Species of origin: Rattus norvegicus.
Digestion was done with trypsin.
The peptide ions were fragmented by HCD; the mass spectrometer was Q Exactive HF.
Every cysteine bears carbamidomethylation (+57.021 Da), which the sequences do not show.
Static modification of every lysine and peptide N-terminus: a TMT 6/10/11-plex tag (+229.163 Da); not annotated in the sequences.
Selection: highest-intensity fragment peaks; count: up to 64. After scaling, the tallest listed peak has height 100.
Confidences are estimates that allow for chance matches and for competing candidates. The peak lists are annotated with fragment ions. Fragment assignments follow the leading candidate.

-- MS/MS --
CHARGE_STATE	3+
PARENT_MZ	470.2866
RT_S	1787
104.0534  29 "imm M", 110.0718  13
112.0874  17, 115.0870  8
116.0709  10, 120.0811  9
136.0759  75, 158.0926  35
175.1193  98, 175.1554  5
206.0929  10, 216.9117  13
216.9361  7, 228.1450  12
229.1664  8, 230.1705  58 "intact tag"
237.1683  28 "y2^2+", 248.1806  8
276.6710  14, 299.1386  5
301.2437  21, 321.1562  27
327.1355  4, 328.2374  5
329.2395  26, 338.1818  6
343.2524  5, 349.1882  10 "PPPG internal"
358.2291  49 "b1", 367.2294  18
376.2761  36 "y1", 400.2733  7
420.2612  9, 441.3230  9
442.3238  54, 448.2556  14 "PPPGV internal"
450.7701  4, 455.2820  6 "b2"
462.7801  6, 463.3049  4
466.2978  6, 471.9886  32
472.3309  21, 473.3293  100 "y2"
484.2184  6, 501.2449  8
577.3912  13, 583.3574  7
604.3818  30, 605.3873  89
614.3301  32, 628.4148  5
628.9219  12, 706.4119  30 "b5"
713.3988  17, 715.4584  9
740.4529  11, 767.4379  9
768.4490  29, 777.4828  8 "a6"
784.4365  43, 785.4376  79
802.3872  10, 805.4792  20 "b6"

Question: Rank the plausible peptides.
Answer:
1) QPPPGVMPK - confident

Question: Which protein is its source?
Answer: CCR4-NOT transcription complex, subunit 1 (Cnot1, G3V7M0), residues 686 to 694 (shared; other genes: 1).